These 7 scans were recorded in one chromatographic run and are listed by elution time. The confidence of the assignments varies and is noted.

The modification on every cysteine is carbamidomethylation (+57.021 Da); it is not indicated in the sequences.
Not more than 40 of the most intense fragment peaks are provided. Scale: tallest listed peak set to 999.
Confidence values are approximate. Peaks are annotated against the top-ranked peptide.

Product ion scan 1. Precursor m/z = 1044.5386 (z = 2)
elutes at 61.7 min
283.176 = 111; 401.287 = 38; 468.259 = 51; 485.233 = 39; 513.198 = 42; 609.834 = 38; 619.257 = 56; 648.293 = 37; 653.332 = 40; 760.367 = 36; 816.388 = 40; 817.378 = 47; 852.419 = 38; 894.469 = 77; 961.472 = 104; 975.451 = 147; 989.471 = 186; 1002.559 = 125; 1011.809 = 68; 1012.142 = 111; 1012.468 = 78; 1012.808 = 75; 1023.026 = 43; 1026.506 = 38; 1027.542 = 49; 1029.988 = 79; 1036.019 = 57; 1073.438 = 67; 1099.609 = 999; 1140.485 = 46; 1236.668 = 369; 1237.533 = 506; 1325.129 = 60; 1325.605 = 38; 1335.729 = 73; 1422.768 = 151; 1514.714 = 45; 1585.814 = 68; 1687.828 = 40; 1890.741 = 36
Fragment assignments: y3 +LVR(me) 401.29; y9 1002.56; y10 +P 1099.61; y11 +H 1236.67; y12 +V 1335.73; y13 +S 1422.77; y16²⁺ +TTY 894.47; b10 989.47; y11-H2O²⁺ 609.83; b6-H2O 485.23; b7-H2O 648.29; a10 961.47; precursor-NH3²⁺ 1036.02
Best match: GSGVTTYSVHPGTVQSELVR(me)
Match probability: 30%
Lower-ranked matches: GSGVTTYSVHPGTVQSE(me)LVR, probability 5%; another sequence or form, probability 65%

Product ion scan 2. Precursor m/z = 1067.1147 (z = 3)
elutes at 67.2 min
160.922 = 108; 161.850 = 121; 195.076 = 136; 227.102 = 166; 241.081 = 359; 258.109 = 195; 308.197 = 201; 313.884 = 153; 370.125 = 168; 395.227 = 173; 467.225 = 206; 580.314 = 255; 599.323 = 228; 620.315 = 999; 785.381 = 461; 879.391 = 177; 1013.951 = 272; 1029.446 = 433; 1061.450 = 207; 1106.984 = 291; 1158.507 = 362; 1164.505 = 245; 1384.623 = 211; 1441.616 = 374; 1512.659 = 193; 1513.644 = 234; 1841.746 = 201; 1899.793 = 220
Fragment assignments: no assignments
Best match: none found

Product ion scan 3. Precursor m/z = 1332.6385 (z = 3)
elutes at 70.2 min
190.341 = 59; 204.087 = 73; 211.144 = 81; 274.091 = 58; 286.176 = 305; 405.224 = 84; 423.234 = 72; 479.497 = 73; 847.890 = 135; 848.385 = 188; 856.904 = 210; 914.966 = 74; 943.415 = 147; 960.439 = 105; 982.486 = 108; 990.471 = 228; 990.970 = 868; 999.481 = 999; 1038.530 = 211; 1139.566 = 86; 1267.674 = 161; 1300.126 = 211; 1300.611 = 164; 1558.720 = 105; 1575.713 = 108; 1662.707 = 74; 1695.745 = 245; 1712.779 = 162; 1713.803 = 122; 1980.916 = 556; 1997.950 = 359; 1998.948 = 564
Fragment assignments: b16²⁺ 856.90; b19 +AVD 1997.95; b19²⁺ 999.48; b16-NH3²⁺ 848.39; b19-NH3 1980.92; b19-H2O²⁺ 990.47; b19-NH3²⁺ 990.97; int PL 211.14; b19 M+1 1998.95
Best match: CGGLVPNLRSGECQLAAVDGGQAGSFLYCNARSPLGSR isolated at M+1
Match probability: 55%
Lower-ranked matches: another sequence or form, probability 45%

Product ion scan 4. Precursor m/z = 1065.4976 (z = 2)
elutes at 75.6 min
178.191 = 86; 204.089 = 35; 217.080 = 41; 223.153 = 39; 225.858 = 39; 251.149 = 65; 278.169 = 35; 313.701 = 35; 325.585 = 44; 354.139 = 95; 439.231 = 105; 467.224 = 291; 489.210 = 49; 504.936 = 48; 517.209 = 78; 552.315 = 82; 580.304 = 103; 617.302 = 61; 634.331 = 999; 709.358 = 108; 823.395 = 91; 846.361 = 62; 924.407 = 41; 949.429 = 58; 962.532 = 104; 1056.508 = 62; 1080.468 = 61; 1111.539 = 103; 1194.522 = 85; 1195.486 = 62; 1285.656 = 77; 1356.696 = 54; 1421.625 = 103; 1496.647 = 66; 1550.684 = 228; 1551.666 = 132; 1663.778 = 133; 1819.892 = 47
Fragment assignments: y5 634.33; y8 +EAD 949.43; y9 +M 1080.47; y10 +N 1194.52; y12 +NL 1421.63; y13 +E 1550.68; y14 +I 1663.78; b2 +SE 217.08; b4 +LH 467.22; b5 +I 580.30; b6 +E 709.36; b7 +N 823.40; b13 1496.65; y5-NH3 617.30; a4 439.23; a5 552.32; precursor-H2O²⁺ 1056.51; int LH-CO 223.15; int LH 251.15
Best match: SELHIENLNMEADPGQYR(me)
Match probability: 85%
Lower-ranked matches: another sequence or form, probability 15%
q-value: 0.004 | Species: Homo sapiens

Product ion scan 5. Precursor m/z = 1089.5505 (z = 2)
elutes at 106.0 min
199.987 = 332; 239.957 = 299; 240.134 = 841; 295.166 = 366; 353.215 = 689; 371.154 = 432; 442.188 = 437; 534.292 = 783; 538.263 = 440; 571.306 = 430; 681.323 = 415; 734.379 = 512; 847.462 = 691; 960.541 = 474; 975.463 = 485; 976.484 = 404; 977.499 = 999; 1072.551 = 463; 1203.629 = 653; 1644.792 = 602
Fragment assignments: y2 +LY 295.17; y5 +PAA 534.29; y10 975.46; b6 734.38; b7 +I 847.46; b8 +L 960.54; b10 +NE 1203.63; b15 1644.79; int APA 240.13; int PSAD 371.15
Best match: YIKDDVILNEPSADAPAALY
Match probability: 90%
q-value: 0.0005 | Species: Homo sapiens

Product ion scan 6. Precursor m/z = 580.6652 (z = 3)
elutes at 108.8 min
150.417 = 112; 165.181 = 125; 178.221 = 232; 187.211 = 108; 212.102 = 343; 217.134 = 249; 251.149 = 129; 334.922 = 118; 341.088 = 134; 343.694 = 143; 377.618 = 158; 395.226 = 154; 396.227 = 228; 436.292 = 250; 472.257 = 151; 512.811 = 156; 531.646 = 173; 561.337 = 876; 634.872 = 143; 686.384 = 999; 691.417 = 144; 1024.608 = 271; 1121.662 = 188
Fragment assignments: y6 686.38; y6²⁺ 343.69; y9 +PLK 1024.61; y9²⁺ 512.81; y10 +P 1121.66; y10²⁺ 561.34; y11²⁺ +F 634.87; y12²⁺ +L 691.42; y14³⁺ +PN 531.65; b4 472.26; a2 217.13; int PN 212.10; int PPLK 436.29
Best match: FPNLFPPLKPE(me)TVAR
Match probability: 30%
Lower-ranked matches: FPNLFPPLKPETVAR(me), probability 10%; another sequence or form, probability 60%

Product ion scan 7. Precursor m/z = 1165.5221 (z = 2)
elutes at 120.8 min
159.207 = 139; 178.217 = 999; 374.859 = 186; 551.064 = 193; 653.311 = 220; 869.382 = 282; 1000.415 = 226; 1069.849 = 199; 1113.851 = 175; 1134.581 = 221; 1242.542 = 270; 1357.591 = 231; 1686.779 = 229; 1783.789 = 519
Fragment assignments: y5 653.31; y7 +SE 869.38; y8 +M 1000.42; y10 +EL 1242.54; y11 +D 1357.59; y15 1783.79
Best match: MTLSNPSELDELMSEE(me)AYEK
Match probability: 20%
Lower-ranked matches: MTLSNPSELDELMSEEAYE(me)K, probability 15%; another sequence or form, probability 65%

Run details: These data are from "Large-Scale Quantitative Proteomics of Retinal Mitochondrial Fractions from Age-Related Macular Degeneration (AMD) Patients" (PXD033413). Source organism: Homo sapiens. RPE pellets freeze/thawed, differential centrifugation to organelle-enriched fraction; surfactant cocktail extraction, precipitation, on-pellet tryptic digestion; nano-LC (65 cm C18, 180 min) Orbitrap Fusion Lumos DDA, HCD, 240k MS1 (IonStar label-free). Experimental condition: material: retinal pigment epithelium, organelle-enriched fraction; clinical group: no AMD (Minnesota Grading System stage 1). The enzyme used for digestion was trypsin. Spectra from Orbitrap Fusion Lumos.